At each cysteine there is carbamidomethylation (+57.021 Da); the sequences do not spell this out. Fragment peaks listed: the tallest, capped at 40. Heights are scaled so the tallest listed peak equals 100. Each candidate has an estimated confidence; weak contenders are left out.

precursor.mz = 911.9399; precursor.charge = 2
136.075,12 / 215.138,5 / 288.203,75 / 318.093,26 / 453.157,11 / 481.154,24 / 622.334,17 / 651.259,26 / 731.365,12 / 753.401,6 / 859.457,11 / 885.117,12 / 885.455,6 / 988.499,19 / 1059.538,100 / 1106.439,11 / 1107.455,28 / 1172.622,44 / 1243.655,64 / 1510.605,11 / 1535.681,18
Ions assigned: y2 = 288.203, y6 = 731.365, y7 = 859.457, y8 = 988.499, y9 = 1059.538, y10 = 1172.622, y11 = 1243.655, y11²⁺ = 622.334, y13²⁺ = 753.401, b3 = 318.093, b4 = 481.154, b6 = 651.259, b14 = 1535.681, a4 = 453.157, immonium Y = 136.075
Proposed peptide: SDDYVAIAEKAEQDLR
Probability correct: 99%
Modifications: none | Calculated mass: 1821.8745 Da | Mass error: -5.1 ppm | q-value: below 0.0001 | From protein: Phosphoserine aminotransferase (serC, Q88M07) | Organism: Pseudomonas putida | Precursor neutral mass: 1821.865 Da | Residues the ladder does not order: S1-D3, A11-D14, L15-R16

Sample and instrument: Sample from Pseudomonas putida KT2440. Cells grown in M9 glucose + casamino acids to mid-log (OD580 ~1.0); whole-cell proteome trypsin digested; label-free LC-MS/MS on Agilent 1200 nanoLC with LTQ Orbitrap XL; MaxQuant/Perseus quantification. Sample details: strain: PaW85 (KT2440 isogenic); material: whole cells; genotype: truA deletion; medium: M9 glucose + casamino acids; time: mid-log phase. Cleaved with trypsin. Spectrometer: LTQ Orbitrap XL.